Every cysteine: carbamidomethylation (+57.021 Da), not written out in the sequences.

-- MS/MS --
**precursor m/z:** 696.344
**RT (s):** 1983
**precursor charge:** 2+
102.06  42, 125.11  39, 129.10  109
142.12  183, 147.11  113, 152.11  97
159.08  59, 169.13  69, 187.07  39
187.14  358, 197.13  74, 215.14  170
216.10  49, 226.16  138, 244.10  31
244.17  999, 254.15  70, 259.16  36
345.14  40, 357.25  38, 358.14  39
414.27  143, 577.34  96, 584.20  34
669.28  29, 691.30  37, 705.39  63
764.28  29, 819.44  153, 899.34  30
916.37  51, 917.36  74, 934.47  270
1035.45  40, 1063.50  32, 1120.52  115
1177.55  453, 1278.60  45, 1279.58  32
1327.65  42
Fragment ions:
147.11: y1
244.17: y2
357.25: y3
414.27: y4
577.34: y5
705.39: y6
819.44: y7
934.47: y8
1063.50: y9
1120.52: y10
1177.55: y11
1278.60: y12
215.14: b2
1035.45: b10
129.10: y1-H2O
226.16: y2-H2O
197.13: b2-H2O
254.15: b3-H2O
669.28: b7-H2O
187.14: a2
159.08: int TG
187.07: int GE
216.10: int TGG
345.14: int TGGE
358.14: int DNQ
102.06: immonium E
Candidates:
1. LTGGEDNQYGIPK | near certain, 99%
Mods: none | Share of listed intensity explained: 83% | Cleavages seen: 12 of 12 | Species: Candida albicans | Measured neutral mass: 1390.673 Da | Stretches of unproven order: none

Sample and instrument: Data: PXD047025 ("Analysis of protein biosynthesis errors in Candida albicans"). Sample species: Candida albicans. The study develops mass spectrometry and bioinformatics pipelines to detect low-level amino acid misincorporation across the Candida albicans proteome. It compares a wild-type strain with an engineered strain that misincorporates leucine at high levels at CUG codons. Each lysate was split into 8 gel fractions, and the fractions were reinjected using exclusion lists. Sample conditions: strain: T0; genotype: wild type; material: cells; medium: YPD; time: exponential phase (OD 1.0-1.5). Enzymatic digestion was performed using trypsin. What were the spectra measured on? Q Exactive.